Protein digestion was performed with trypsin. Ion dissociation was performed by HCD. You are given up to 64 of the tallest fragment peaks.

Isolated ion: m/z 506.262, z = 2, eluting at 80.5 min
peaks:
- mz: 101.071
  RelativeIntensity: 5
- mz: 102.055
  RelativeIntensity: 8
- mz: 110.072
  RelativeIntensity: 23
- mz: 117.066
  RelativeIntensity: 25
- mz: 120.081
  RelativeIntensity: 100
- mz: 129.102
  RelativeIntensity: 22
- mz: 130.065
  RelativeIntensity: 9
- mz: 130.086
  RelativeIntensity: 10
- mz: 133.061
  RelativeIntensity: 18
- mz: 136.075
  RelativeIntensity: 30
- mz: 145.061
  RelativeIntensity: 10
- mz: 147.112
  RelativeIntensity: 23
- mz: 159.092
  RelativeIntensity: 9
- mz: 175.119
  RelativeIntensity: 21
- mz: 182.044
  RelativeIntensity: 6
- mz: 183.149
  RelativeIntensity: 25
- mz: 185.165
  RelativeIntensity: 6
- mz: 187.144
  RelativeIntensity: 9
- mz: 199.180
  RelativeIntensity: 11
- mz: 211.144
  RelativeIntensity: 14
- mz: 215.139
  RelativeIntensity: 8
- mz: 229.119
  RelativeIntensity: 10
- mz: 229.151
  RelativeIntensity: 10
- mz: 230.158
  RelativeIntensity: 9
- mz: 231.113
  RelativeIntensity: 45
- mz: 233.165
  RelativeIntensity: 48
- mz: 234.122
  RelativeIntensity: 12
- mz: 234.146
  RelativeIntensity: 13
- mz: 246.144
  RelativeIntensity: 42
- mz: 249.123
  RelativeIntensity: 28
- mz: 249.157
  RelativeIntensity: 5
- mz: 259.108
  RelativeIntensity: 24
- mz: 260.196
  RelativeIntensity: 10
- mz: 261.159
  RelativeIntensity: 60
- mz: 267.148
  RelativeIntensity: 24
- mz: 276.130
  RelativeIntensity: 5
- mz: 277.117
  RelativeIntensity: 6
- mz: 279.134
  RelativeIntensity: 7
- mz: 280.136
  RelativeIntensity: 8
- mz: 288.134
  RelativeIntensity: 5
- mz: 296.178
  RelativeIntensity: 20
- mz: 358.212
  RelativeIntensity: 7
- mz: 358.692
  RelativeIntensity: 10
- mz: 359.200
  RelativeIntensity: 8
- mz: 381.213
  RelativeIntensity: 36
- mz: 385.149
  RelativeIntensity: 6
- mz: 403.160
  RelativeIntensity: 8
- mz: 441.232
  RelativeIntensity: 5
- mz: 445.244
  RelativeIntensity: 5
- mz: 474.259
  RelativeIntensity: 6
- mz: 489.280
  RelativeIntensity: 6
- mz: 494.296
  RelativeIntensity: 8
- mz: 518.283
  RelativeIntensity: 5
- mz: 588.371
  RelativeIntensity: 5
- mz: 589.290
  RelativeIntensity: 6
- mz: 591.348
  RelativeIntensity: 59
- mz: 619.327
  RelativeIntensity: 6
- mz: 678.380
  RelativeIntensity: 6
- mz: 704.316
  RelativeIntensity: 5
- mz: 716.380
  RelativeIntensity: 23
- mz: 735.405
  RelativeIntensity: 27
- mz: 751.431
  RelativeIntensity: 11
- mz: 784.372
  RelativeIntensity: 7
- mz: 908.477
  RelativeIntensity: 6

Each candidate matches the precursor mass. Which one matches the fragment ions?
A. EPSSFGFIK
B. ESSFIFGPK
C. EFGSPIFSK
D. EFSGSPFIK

Answer: C, EFGSPIFSK.

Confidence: 0.99
Matched peaks:
m/z 102.055: a1
m/z 120.081: immonium F
m/z 129.102: y1-18
m/z 130.086: y1-17
m/z 147.112: y1
m/z 234.146: y2
m/z 249.123: a2
m/z 259.108: b2-18
m/z 277.117: b2
m/z 296.178: y5(2+)
m/z 358.212: internal PIF
m/z 359.200: y7-18(2+)
m/z 381.213: y3
m/z 403.160: b4-18
m/z 445.244: internal SPIF
m/z 494.296: y4
m/z 591.348: y5
m/z 678.380: y6
m/z 735.405: y7